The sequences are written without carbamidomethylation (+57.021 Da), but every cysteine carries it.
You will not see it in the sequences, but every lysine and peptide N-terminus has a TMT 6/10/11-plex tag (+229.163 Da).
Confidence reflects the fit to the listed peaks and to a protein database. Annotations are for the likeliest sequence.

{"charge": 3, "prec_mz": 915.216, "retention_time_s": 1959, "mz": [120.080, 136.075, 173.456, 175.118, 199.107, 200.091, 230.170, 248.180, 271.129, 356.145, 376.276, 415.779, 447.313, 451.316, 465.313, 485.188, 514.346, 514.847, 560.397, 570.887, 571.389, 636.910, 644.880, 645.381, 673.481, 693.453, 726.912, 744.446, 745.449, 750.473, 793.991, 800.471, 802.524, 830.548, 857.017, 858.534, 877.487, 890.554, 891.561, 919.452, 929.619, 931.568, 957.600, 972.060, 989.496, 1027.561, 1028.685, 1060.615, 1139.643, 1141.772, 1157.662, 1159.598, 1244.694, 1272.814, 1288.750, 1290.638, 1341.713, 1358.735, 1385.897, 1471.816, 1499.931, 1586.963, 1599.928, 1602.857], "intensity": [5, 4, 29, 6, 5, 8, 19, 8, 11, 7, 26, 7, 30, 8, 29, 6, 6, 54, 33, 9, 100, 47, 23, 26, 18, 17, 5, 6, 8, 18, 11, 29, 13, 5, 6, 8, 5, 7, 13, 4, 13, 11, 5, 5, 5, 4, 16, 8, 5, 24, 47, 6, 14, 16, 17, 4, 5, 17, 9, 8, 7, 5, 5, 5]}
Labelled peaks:
y1 +K 376.276
y2 +A 447.313
y3 +L 560.397
y4 +I 673.481
y5 +E 802.524
y6 +E 931.568
y7 +E 1060.615
y8 +P 1157.662
y9 +S 1244.694
y10 +N 1358.735
y11 +L 1471.816
y12 +M 1602.857
b4 830.548
b4++ 415.779
b5 +V 929.619
b5++ 465.313
b6 +V 1028.685
b6++ 514.847
b7 +L 1141.772
b7++ 571.389
b8 +M 1272.814
b8++ 636.910
b9 +L 1385.897
b9++ 693.453
b10 +N 1499.931
b10++ 750.473
b11 +S 1586.963
b11++ 793.991
y8-H2O 1139.643
y10-NH3 1341.713
b15-NH3++ 1027.561
internal-PEE 356.145
internal-PEEE 485.188
whole tag 230.170
Peptide candidates:
#1 KAATVVLMLNSPEEEILAK - 99%
Modifications: only the fixed ones
Elemental formula: C115[13C]12H218N25[15N]3O35S
Theoretical neutral mass: 2742.6174 Da
Bonds covered: 15 of 18
Species: Homo sapiens
Precursor neutral mass: 2742.626 Da
Order not fixed by the main ion series: K1-T4

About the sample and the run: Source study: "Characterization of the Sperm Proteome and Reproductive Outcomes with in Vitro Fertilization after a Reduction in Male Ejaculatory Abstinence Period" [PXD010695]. The sample under study is from Homo sapiens. The sample: material: sperm from semen; clinical group: normal. Protease: trypsin. Measured on Orbitrap Fusion (HCD).